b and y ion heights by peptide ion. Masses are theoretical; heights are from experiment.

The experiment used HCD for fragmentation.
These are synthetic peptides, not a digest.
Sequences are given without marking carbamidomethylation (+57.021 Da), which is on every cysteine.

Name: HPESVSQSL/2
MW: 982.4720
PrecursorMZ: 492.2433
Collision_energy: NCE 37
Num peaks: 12
110.071 410 imm(H)
132.102 846 y1
219.134 854 y2
235.119 999 b2
275.635 19 b5++
319.151 51 b6++
364.162 124 b3
451.194 475 b4
550.262 449 b5
637.294 306 b6
765.353 154 b7
852.385 44 b8

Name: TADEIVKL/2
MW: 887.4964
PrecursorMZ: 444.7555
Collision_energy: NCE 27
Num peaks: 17
132.102 96 y1
173.092 643 b2
236.678 3 y4++
260.197 529 y2
288.119 140 b3
358.713 8 y6++
359.265 225 y3
379.208 11 b7++
394.232 13 y7++
417.162 133 b4
472.349 134 y4
530.246 97 b5
601.392 165 y5
629.314 37 b6
716.419 999 y6
757.409 13 b7
787.456 286 y7

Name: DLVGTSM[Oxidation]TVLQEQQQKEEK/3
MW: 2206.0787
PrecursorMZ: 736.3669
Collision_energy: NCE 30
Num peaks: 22
147.113 92 y1
229.118 999 b2
276.155 111 y2
328.187 131 b3
405.198 44 y3
533.293 78 y4
587.789 26 y9++
644.331 134 y10++
661.352 36 y5
693.865 26 y11++
744.389 120 y12++
789.410 60 y6
817.906 114 y13++
861.422 282 y14++
911.946 148 y15++
917.469 88 y7
940.457 973 y16++
989.991 389 y17++
1046.511 124 y8
1174.570 121 y9
1287.654 170 y10
1386.722 34 y11

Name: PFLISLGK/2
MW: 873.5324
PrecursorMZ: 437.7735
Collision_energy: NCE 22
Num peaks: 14
147.113 47 y1
204.134 95 y2
245.128 574 b2
317.218 32 y3
358.213 199 b3
389.247 18 y7++
404.250 164 y4
471.297 55 b4
517.334 283 y5
558.329 24 b5
630.419 999 y6
671.413 10 b6
728.434 17 b7
777.487 513 y7

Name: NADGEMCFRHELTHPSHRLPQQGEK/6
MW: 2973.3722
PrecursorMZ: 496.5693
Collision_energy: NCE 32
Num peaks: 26
147.113 255 y1
186.087 141 b2
301.114 18 b3
333.177 118 y3
364.868 33 y9+++
426.230 999 y11+++
461.235 98 y4
471.916 71 y12+++
478.270 80 y8++
487.178 29 b5
505.599 32 y13+++
543.294 57 y14+++
546.799 300 y9++
586.308 118 y15+++
589.294 23 y5
590.315 883 y10++
631.994 31 y16+++
638.841 848 y11++
686.347 114 y6
707.371 60 y12++
733.051 45 y18+++
757.895 64 y13++
786.394 88 y19+++
799.431 43 y7
814.437 33 y14++
830.074 48 y20+++

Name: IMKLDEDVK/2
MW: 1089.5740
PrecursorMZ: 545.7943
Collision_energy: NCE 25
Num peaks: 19
147.113 210 y1
245.132 291 b2
246.181 999 y2
361.208 56 y3
373.227 75 b3
423.207 30 b7++
423.732 844 y7++
472.742 5 b8++
486.311 121 b4
489.252 684 y8++
490.251 119 y4
601.338 95 b5
605.278 221 y5
718.362 589 y6
730.380 34 b6
845.407 584 b7
846.457 830 y7
944.476 75 b8
977.497 185 y8

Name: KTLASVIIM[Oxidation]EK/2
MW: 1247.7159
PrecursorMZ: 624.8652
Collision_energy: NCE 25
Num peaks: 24
147.113 174 y1
230.150 413 b2
276.155 170 y2
343.234 190 b3
413.773 16 b8++
414.271 348 b4
423.191 328 y3
487.291 26 b9++
501.303 129 b5
510.294 17 y9++
536.275 301 y4
551.812 39 b10++
560.818 48 y10++
600.372 240 b6
649.359 418 y5
713.456 187 b7
748.427 276 y6
826.540 156 b8
835.459 711 y7
906.496 599 y8
973.575 96 b9
1019.581 802 y9
1102.618 211 b10
1120.628 999 y10

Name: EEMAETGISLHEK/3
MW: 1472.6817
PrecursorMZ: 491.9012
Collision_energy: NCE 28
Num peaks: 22
147.113 90 y1
207.111 57 y3++
259.092 140 b2
276.155 103 y2
307.169 144 y5++
363.711 70 y6++
390.133 17 b3
392.222 165 y7++
413.214 209 y3
442.745 603 y8++
461.170 23 b4
507.267 366 y9++
526.298 103 y4
542.785 904 y10++
608.306 471 y11++
613.330 999 y5
726.414 162 y6
748.282 45 b7
783.436 516 y7
884.484 420 y8
1013.526 122 y9
1084.563 71 y10

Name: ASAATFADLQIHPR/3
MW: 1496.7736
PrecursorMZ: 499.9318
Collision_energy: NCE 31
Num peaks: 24
159.076 544 b2
175.119 347 y1
205.119 40 y3++
230.114 259 b3
261.661 31 y4++
272.172 999 y2
301.151 138 b4
382.232 142 y6++
402.198 32 b5
409.231 741 y3
439.746 175 y7++
475.264 539 y8++
522.315 488 y4
548.799 558 y9++
599.322 514 y10++
634.841 359 y11++
650.373 472 y5
670.359 188 y12++
713.875 63 y13++
763.457 243 y6
878.484 410 y7
949.521 455 y8
1096.590 104 y9
1197.637 34 y10

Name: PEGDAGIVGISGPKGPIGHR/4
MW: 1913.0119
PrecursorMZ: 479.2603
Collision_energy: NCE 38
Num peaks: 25
175.119 527 y1
227.103 203 b2
284.124 228 b3
312.178 81 y2
369.199 230 y3
382.730 34 y7++
399.151 458 b4
431.256 223 y8++
459.767 227 y9++
470.188 73 b5
482.283 45 y4
482.284 45 y15+++
503.283 713 y10++
527.210 397 b6
559.825 99 y11++
579.336 392 y5
588.336 999 y12++
636.358 687 y6
637.870 288 y13++
640.294 238 b7
764.453 128 y7
773.417 43 b17++
861.505 118 y8
918.527 107 y9
1005.559 129 y10

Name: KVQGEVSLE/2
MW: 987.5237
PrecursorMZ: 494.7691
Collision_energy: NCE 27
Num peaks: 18
148.060 999 y1
228.171 23 b2
261.145 360 y2
271.650 4 b5++
321.184 5 b6++
348.177 78 y3
356.229 73 b3
364.701 75 b7++
413.251 9 b4
421.243 7 b8++
447.245 36 y4
542.293 114 b5
576.288 5 y5
633.309 12 y6
641.362 223 b6
728.394 586 b7
761.368 11 y7
841.478 445 b8